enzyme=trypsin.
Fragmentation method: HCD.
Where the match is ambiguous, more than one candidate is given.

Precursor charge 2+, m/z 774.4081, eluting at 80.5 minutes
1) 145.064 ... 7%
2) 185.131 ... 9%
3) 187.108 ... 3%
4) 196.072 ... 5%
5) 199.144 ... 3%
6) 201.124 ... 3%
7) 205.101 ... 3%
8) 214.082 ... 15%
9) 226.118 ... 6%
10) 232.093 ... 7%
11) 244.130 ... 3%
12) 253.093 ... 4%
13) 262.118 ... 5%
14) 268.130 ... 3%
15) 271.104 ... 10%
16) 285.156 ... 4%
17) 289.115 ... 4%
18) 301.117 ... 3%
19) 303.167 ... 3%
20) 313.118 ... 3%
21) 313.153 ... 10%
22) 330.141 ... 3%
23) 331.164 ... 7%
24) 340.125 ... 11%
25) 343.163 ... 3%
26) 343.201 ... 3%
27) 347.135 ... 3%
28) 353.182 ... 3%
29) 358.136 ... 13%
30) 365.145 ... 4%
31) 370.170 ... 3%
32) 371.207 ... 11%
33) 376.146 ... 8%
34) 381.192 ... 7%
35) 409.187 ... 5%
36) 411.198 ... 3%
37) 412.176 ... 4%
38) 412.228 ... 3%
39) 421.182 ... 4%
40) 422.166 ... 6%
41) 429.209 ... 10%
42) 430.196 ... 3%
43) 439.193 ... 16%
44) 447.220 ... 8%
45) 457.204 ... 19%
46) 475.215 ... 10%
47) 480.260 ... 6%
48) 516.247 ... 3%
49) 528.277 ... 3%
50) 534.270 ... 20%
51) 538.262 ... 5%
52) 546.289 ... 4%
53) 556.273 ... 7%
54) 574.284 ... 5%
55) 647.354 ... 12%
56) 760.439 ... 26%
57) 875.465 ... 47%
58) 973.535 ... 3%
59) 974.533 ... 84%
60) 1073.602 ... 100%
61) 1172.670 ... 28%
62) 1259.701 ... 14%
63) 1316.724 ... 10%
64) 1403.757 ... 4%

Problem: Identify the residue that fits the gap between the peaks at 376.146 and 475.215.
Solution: Peak-to-peak difference 99.069; matches valine (V), residue mass 99.068.

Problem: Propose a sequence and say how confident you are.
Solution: GSSGSVVVDLLYWR[+10.0083], 99%

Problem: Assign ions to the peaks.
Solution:
145.064	internal-SG
187.108	internal-SV
199.144	internal-VV
214.082	b3-H2O
226.118	internal-GSV-H2O
232.093	b3
244.130	internal-GSV
271.104	b4-H2O
289.115	b4
331.164	internal-SGSV
343.201	internal-GSVV
358.136	b5-H2O
371.207	y2
376.146	b5
447.220	a6
457.204	b6-H2O
475.215	b6
534.270	y3
546.289	a7
556.273	b7-H2O
574.284	b7
647.354	y4
760.439	y5
875.465	y6
974.533	y7
1073.602	y8
1172.670	y9
1259.701	y10
1316.724	y11
1403.757	y12

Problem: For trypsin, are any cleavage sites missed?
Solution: No missed cleavages.

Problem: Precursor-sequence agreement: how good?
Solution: -0.2 ppm, based on a calculated m/z of 774.4082.